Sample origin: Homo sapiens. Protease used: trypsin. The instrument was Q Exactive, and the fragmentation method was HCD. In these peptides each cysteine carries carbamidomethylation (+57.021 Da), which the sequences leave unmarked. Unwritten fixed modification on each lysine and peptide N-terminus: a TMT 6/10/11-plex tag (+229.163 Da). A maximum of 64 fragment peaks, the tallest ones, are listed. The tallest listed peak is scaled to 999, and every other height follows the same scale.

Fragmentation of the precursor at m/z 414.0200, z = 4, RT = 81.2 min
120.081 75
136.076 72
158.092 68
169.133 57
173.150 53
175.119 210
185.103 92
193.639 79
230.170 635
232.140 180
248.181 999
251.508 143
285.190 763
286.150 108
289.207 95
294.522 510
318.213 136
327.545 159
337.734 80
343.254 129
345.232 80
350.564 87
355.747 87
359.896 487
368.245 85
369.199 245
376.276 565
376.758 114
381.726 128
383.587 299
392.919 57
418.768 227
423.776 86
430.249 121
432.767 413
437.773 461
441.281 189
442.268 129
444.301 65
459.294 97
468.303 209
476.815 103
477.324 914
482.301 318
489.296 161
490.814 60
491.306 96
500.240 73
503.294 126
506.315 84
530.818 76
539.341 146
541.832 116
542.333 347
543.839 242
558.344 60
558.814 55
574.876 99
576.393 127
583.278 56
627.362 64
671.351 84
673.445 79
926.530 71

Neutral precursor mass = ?
1652.051 Da, calculated as (m/z − 1.00728) × 4.

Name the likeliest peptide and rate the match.
RPIREVPVTK (0.99)

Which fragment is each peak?
376.276: y1, 477.324: y2, 576.393: y3, 673.445: y4, 193.639: b1++, 376.758: b4++, 251.508: b4+++, 441.281: b5++, 294.522: b5+++, 490.814: b6++, 327.545: b6+++, 539.341: b7++, 359.896: b7+++, 392.919: b8+++, 368.245: b4-NH3++, 432.767: b5-NH3++, 482.301: b6-NH3++, 230.170: intact tag

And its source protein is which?
Inositol polyphosphate 5-phosphatase OCRL (OCRL, Q01968), residues 692 to 701.

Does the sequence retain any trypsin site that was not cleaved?
1 skipped, after R4.

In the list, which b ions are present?
b1, b4, b5, b6, b7 and b8.